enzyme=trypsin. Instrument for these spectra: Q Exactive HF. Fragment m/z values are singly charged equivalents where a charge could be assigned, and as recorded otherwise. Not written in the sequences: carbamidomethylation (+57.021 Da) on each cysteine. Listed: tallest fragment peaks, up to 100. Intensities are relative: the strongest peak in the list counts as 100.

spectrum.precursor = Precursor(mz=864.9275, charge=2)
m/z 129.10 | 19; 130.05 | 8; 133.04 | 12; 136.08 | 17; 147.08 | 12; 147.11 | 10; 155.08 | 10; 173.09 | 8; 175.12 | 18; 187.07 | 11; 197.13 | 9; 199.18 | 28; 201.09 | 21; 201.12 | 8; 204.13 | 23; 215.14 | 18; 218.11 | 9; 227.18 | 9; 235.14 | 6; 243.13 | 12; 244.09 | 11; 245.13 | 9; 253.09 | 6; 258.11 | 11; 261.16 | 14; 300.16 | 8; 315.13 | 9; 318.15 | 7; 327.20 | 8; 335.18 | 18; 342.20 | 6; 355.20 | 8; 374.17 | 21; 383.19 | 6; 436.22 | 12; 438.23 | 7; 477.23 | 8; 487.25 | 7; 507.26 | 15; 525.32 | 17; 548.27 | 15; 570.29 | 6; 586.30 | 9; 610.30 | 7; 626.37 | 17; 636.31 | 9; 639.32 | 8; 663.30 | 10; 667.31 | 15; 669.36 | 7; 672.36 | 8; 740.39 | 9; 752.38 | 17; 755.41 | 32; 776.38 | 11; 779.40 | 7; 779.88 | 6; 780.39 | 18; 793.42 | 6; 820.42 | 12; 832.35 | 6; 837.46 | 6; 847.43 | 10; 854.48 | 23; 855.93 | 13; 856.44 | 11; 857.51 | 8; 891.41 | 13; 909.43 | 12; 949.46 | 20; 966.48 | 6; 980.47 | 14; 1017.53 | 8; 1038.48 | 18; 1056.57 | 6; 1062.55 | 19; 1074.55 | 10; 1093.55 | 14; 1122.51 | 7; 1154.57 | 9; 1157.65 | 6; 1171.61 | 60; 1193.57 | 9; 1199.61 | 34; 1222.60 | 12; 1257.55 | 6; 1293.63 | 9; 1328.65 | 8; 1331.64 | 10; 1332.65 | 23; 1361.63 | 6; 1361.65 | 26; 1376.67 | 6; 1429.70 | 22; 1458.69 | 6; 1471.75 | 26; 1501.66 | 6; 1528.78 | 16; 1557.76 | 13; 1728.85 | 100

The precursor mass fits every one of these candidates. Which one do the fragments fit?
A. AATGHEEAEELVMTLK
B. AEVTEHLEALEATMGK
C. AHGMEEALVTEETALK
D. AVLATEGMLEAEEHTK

It's B: AEVTEHLEALEATMGK. Count the b and y ions that match: 1 for A, 22 for B, 1 for C and 2 for D.

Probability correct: 99%
Fragment annotation:
| m/z | ion |
|---|---|
| 1728.85 | precursor |
| 1199.61 | y11 |
| 204.13 | y2 |
| 1429.70 | y13 |
| 201.09 | b2 |
| 949.46 | y9 |
| 129.10 | y1-H2O |
| 1062.55 | y10 |
| 780.39 | b7 |
| 335.18 | y3 |
| 1528.78 | y14 |
| 507.26 | y5 |
| 667.31 | b6 |
| 1093.55 | b10 |
| 980.47 | b9 |
| 855.93 | precursor-H2O 2+ |
| 909.43 | b8 |
| 1222.60 | b11 |
| 820.42 | y8 |
| 436.22 | y4 |
| 147.11 | y1 |
| 1293.63 | b12 |
| 636.31 | y6 |
| 173.09 | a2 |
| 639.32 | a6 |
| 300.16 | b3 |
| 1328.65 | y12 |
| 318.15 | y3-NH3 |
| 383.19 | b4-H2O |
| 1376.67 | b13-H2O |